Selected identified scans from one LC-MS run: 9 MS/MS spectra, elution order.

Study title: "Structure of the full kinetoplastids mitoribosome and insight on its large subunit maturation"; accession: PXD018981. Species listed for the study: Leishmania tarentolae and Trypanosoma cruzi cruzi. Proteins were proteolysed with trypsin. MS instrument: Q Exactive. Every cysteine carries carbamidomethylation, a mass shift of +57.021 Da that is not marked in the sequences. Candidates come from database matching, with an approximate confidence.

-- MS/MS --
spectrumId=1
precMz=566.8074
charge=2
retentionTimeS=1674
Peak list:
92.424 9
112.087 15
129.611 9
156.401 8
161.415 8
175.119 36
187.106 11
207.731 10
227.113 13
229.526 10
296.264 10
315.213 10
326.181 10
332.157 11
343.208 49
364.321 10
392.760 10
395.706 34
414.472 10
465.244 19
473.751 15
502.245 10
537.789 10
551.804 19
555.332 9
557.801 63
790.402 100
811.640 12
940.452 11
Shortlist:
- VSRPGSLSSSR, probability 90%
Explained peaks:
175.119 → y1
790.402 → y8
395.706 → y8++
473.751 → y9++
187.106 → b2
343.208 → b3
332.157 → y3-NH3
465.244 → y9-NH3++
326.181 → b3-NH3
315.213 → a3
557.801 → parent-H2O++
112.087 → R-NH3 immonium

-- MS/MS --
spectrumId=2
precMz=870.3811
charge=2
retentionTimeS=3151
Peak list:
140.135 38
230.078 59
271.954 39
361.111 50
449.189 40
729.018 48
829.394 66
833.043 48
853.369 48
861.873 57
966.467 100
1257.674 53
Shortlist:
- NDMNEGLHGHSSWQK, probability 90%
Explained peaks:
829.394 → y7
966.467 → y8
230.078 → b2
361.111 → b3
861.873 → parent-NH3++

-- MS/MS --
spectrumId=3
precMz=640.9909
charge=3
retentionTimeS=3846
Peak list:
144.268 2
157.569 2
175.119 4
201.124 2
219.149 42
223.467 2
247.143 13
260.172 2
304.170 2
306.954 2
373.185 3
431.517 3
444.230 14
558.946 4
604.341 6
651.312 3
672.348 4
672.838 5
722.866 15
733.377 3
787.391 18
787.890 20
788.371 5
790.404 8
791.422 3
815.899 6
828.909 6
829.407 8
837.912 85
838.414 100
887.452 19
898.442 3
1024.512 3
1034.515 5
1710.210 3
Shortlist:
- FVTETYRHPGETLQSR, probability 99%
Explained peaks:
175.119 → y1
604.341 → y5
733.377 → y6
790.404 → y7
887.452 → y8
444.230 → y8++
1024.512 → y9
672.348 → y11++
722.866 → y12++
787.391 → y13++
837.912 → y14++
558.946 → y14+++
247.143 → b2
1034.515 → b8
373.185 → y3-NH3
828.909 → y14-H2O++
829.407 → y14-NH3++
219.149 → a2
201.124 → internal-VT
787.890 → y13++ M+1
838.414 → y14++ M+1

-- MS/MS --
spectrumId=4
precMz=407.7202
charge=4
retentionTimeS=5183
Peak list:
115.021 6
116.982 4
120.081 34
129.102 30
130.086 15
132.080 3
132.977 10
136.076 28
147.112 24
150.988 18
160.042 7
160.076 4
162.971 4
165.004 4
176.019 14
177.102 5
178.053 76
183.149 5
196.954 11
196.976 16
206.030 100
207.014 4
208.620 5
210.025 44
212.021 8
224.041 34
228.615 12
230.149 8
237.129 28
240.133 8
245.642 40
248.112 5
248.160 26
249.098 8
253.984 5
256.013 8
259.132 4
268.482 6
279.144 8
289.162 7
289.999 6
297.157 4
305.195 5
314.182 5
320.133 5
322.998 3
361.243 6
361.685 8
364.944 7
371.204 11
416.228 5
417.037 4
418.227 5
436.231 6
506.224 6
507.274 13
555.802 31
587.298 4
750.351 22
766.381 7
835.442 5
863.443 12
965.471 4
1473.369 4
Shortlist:
- GQKGFPFRDAYLTK, probability 99%
Explained peaks:
147.112 → y1
248.160 → y2
361.243 → y3
507.274 → y8++
555.802 → y9++
314.182 → b3
371.204 → b4
129.102 → y1-H2O
130.086 → y1-NH3
230.149 → y2-H2O
297.157 → b3-NH3
177.102 → b4-H2O++
750.351 → internal-PFRDAY
120.081 → F immonium
136.076 → Y immonium

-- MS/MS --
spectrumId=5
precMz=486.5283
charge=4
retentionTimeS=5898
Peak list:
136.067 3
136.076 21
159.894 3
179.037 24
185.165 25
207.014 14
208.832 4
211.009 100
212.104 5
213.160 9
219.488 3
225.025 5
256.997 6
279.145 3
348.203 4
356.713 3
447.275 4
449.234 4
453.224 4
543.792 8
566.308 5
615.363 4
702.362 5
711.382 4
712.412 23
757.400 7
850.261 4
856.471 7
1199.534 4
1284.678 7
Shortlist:
- VIVPIHPTPNYPAHFIK, probability 90%
Explained peaks:
615.363 → y5
712.412 → y6
356.713 → y6++
543.792 → y9++
1284.678 → y11
213.160 → b2
702.362 → y12-H2O++
185.165 → a2
348.203 → internal-PIH
447.275 → internal-VPIH
453.224 → internal-PAHF
566.308 → internal-PAHFI
136.076 → Y immonium

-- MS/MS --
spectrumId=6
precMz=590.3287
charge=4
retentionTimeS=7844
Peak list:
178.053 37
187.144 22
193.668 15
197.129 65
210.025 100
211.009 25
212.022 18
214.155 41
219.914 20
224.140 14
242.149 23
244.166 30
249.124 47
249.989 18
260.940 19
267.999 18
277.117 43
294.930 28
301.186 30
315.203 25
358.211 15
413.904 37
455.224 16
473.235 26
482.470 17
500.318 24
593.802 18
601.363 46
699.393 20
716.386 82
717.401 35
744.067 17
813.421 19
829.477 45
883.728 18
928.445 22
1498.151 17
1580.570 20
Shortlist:
- QLFEEAIDKQLTLLDTGKAPK, probability 90%
Explained peaks:
244.166 → y2
315.203 → y3
500.318 → y5
601.363 → y6
301.186 → y6++
716.386 → y7
829.477 → y8
242.149 → b2
224.140 → b2-H2O
813.421 → b7-H2O
928.445 → b8-H2O
214.155 → a2

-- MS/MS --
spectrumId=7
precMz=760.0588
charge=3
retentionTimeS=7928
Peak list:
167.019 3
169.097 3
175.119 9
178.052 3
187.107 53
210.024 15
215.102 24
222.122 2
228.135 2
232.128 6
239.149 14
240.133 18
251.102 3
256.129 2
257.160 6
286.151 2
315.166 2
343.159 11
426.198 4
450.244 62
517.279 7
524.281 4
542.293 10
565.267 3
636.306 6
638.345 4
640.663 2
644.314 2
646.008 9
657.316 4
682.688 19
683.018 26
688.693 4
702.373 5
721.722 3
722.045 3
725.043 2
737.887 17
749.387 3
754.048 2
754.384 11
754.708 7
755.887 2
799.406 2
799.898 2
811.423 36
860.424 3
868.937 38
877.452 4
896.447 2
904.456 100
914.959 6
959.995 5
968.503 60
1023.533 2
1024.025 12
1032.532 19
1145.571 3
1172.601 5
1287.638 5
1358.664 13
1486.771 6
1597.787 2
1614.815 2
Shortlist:
- DVQKADFAQIERQIADFGAR, probability 99%
Explained peaks:
175.119 → y1
450.244 → y4
565.267 → y5
636.306 → y6
749.387 → y7
877.452 → y8
517.279 → y9++
638.345 → y11++
702.373 → y12++
737.887 → y13++
811.423 → y14++
868.937 → y15++
904.456 → y16++
968.503 → y17++
646.008 → y17+++
1032.532 → y18++
688.693 → y18+++
215.102 → b2
343.159 → b3
542.293 → b5
657.316 → b6
914.959 → b16++
286.151 → y3-NH3
860.424 → y8-NH3
1145.571 → y10-NH3
959.995 → y17-NH3++
1023.533 → y18-H2O++
1024.025 → y18-NH3++
524.281 → b5-H2O
187.107 → a2
315.166 → a3
754.048 → parent-H2O+++
754.384 → parent-NH3+++
228.135 → internal-VQ
257.160 → internal-QK

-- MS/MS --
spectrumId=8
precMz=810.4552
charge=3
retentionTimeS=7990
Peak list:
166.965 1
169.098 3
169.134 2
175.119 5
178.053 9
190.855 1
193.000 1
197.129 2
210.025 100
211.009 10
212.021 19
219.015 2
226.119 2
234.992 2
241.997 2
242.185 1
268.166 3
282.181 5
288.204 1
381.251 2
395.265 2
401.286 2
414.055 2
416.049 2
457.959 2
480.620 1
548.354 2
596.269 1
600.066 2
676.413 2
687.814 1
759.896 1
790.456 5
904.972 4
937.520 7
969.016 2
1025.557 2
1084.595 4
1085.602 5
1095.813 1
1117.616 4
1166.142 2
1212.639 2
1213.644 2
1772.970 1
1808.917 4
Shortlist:
- VPALLKPQQGGQQFFNQFLIR, probability 99%
Explained peaks:
175.119 → y1
288.204 → y2
401.286 → y3
548.354 → y4
676.413 → y5
790.456 → y6
937.520 → y7
1084.595 → y8
1212.639 → y9
197.129 → b2
268.166 → b3
381.251 → b4
169.134 → a2
1085.602 → y8 M+1
1213.644 → y9 M+1

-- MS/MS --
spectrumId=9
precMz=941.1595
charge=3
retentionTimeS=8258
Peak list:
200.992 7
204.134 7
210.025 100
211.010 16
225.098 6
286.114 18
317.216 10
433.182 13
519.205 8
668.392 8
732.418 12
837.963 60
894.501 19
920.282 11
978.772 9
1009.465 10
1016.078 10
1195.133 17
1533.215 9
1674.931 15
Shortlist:
- NGNFMDLELLPNPSHLEAVNSLVLGK, probability 90%
Explained peaks:
204.134 → y2
317.216 → y3
732.418 → y14++
1674.931 → y16
837.963 → y16++
894.501 → y17++
1195.133 → y22++
286.114 → b3
433.182 → b4
225.098 → internal-SH